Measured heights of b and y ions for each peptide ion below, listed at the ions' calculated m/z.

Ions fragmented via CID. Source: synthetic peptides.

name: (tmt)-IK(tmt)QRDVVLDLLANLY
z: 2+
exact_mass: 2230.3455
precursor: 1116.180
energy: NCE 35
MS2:
649.421,4 (b7++)
700.512,1 (b2)
705.964,5 (b8++)
706.413,4 (y6)
763.477,100 (b9++)
820.019,23 (b10++)
821.440,2 (y7)
828.571,1 (b3)
876.561,30 (b11++)
912.080,19 (b12++)
934.524,1 (y8)
969.101,45 (b13++)
984.672,1 (b4)
1025.643,40 (b14++)
1099.699,9 (b5)
1198.767,1 (b6)
1297.836,3 (b7)
1410.920,3 (b8)
1525.947,8 (b9)
1639.031,2 (b10)
1752.115,1 (b11)
1823.152,1 (b12)
1889.106,1 (y14)

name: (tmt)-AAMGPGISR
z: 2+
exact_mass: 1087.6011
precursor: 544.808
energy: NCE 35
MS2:
175.119,21 (y1)
262.151,7 (y2)
301.207,49 (b1)
359.189,2 (y7++)
372.244,58 (b2)
375.235,3 (y3)
432.257,3 (y4)
503.285,58 (b3)
529.309,37 (y5)
560.306,74 (b4)
586.331,53 (y6)
657.359,3 (b5)
714.381,100 (b6)
717.371,48 (y7)
788.408,76 (y8)
827.465,69 (b7)
914.497,48 (b8)

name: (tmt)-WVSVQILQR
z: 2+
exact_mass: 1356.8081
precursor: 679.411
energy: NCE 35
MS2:
303.178,2 (y2)
329.206,4 (y5++)
416.262,42 (y3)
471.790,3 (y8++)
515.318,22 (b2)
529.346,7 (y4)
602.350,17 (b3)
657.404,18 (y5)
701.418,11 (b4)
756.473,11 (y6)
829.477,46 (b5)
843.505,53 (y7)
942.561,100 (b6)
1055.645,19 (b7)
1183.704,13 (b8)

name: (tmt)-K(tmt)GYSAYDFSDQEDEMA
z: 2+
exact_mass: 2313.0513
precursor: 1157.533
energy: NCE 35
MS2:
587.428,6 (b1)
644.450,3 (b2)
695.874,7 (b8++)
722.266,4 (y6)
739.390,4 (b9++)
796.904,66 (b10++)
807.513,5 (b3)
837.293,2 (y7)
860.933,18 (b11++)
894.545,6 (b4)
924.325,2 (y8)
925.454,30 (b12++)
965.582,9 (b5)
982.968,71 (b13++)
1047.489,100 (b14++)
1071.394,7 (y9)
1113.009,74 (b15++)
1128.645,14 (b6)
1243.672,46 (b7)
1390.741,11 (b8)
1477.773,4 (b9)
1592.800,17 (b10)
1720.858,1 (b11)
1849.901,1 (b12)

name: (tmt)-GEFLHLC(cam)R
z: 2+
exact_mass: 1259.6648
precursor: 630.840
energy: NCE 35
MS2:
287.192,5 (b1)
335.150,7 (y2)
407.226,68 (b5++)
416.234,37 (b2)
448.234,10 (y3)
463.768,24 (b6++)
487.747,1 (y7++)
543.784,28 (b7++)
563.303,23 (b3)
585.293,100 (y4)
676.387,62 (b4)
698.377,13 (y5)
813.446,47 (b5)
845.445,40 (y6)
926.530,31 (b6)
974.488,7 (y7)
1086.560,20 (b7)

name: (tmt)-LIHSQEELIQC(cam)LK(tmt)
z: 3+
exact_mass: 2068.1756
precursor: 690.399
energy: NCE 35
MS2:
325.199,1 (y3++)
376.276,35 (y1)
389.228,5 (y4++)
404.748,3 (b5++)
445.770,2 (y5++)
456.338,2 (b2)
469.269,7 (b6++)
489.360,32 (y2)
502.312,1 (y6++)
590.332,100 (b8++)
593.397,5 (b3)
631.355,1 (y8++)
646.874,50 (b9++)
649.390,50 (y3)
680.429,2 (b4)
710.904,33 (b10++)
738.900,1 (y10++)
777.449,68 (y4)
790.919,21 (b11++)
808.488,2 (b5)
847.461,26 (b12++)
890.533,18 (y5)
937.530,1 (b6)
1003.617,4 (y6)
1066.573,2 (b7)
1132.660,2 (y7)
1179.657,5 (b8)
1292.741,7 (b9)

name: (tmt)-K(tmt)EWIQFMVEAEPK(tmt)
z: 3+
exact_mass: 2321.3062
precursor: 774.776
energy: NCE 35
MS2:
358.739,4 (b2++)
376.276,9 (y1)
451.779,5 (b3++)
473.328,100 (y2)
508.321,8 (b4++)
516.784,1 (y7++)
572.350,30 (b5++)
587.428,1 (b1)
602.371,17 (y3)
645.884,33 (b6++)
673.408,28 (y4)
710.889,3 (y10++)
711.404,52 (b7++)
716.471,2 (b2)
760.939,59 (b8++)
802.451,26 (y5)
803.929,10 (y11++)
825.460,52 (b9++)
860.978,59 (b10++)
901.519,18 (y6)
902.550,8 (b3)
925.500,80 (b11++)
974.026,1 (b12++)
1015.634,5 (b4)
1032.560,8 (y7)
1143.693,4 (b5)
1179.628,5 (y8)
1290.761,2 (b6)
1307.687,2 (y9)
1421.802,1 (b7)
1520.870,1 (b8)

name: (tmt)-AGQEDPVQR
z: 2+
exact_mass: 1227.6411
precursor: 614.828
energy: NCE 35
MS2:
301.207,1 (b1)
486.287,2 (b3)
499.299,100 (y4)
730.357,97 (b5)
926.478,3 (b7)
928.448,2 (y8)
1054.537,3 (b8)

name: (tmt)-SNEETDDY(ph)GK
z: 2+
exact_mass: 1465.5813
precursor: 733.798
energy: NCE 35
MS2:
317.202,3 (b1)
431.245,12 (b2)
447.164,69 (y3)
518.679,2 (y8++)
560.288,29 (b3)
562.191,63 (y4)
575.700,12 (y9++)
677.218,13 (y5)
689.330,85 (b4)
778.266,22 (y6)
790.378,23 (b5)
905.405,100 (b6)
907.308,7 (y7)
1020.432,93 (b7)
1036.351,4 (y8)
1150.394,9 (y9)
1263.462,27 (b8)
1320.483,28 (b9)

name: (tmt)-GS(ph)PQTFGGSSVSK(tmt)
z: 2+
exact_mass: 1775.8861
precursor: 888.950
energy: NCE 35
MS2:
287.192,8 (b1)
376.276,10 (y1)
425.745,1 (y7++)
454.190,33 (b2)
463.308,16 (y2)
562.376,6 (y3)
649.408,11 (y4)
679.301,6 (b4)
736.440,6 (y5)
745.858,3 (y12++)
780.349,2 (b5)
793.462,7 (y6)
850.483,51 (y7)
927.417,2 (b6)
984.439,4 (b7)
997.552,17 (y8)
1041.460,3 (b8)
1098.599,12 (y9)
1128.492,2 (b9)
1215.524,1 (b10)
1226.658,1 (y10)
1314.593,1 (b11)
1323.711,100 (y11)
1401.625,1 (b12)